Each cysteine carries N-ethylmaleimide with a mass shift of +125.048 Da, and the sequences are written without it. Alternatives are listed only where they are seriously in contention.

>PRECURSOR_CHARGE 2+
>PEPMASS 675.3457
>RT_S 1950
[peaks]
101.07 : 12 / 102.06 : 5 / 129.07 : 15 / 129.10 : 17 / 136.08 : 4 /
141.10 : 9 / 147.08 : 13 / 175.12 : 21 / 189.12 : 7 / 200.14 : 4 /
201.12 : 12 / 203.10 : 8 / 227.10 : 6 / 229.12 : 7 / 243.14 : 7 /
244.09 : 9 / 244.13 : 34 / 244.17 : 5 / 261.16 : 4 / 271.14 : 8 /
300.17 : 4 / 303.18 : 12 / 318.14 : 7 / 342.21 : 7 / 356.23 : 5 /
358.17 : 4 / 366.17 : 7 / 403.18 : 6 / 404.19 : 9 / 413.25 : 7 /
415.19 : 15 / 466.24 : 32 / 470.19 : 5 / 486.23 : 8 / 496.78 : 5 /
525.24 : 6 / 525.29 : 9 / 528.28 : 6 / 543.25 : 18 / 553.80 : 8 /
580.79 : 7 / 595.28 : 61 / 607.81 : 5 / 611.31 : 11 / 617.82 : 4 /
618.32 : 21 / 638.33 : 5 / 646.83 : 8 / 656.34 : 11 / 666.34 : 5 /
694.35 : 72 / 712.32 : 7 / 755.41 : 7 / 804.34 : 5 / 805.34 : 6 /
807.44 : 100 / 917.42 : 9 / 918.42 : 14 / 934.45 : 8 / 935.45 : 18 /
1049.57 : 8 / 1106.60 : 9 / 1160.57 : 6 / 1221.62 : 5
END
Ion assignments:
- a2, 101.07
- Imm-E, 102.06
- b2, 129.07
- Imm-Y, 136.08
- y1, 175.12
- int. VE-CO, 201.12
- int. VE, 229.12
- b3, 244.09
- int. GK[+114.0429], 300.17
- y2, 303.18
- int. K[+114.0429]L, 356.23
- int. GK[+114.0429]L, 413.25
- int. DGK[+114.0429], 415.19
- y3, 466.24
- int. ADGK[+114.0429], 486.23
- b5-H2O, 525.24
- y7²⁺, 525.29
- int. DGK[+114.0429]L, 528.28
- b5, 543.25
- y8²⁺, 553.80
- y4, 595.28
- y9²⁺, 611.31
- b6-H2O, 638.33
- y10²⁺, 646.83
- b6, 656.34
- precursor-H2O²⁺, 666.34
- y5, 694.35
- b7, 755.41
- y6, 807.44
- y7, 1049.57
- y8, 1106.60
- y9, 1221.62
Matches:
1. GADGK[+114.0429]LVEYQR (99%)
Modifications: a diglycine remnant of ubiquitin on K5 | Molecular formula: C57H92N18O20 | Calculated mass: 1348.6735 Da | Bonds covered: 10 of 10 | Termini: one end was not made by the enzyme | Residues the ladder does not order: none

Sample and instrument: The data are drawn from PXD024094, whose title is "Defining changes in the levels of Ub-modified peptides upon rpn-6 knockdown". The sample was obtained from Caenorhabditis elegans. Study of how proteasome loss changes ubiquitinated peptides in young adult Caenorhabditis elegans. Day-5 adult worms were fed control vector RNAi or rpn-6 RNAi, and diGly-modified peptides were enriched and quantified label-free. Conditions of this sample: material: whole worms; genotype: wild type; time: day 5 of adulthood; extract: diGly (K-ε-GG) peptide enrichment; treatment: rpn-6 RNAi. Digestion enzyme: trypsin. The spectra come from Q Exactive HF, and fragmentation was by HCD.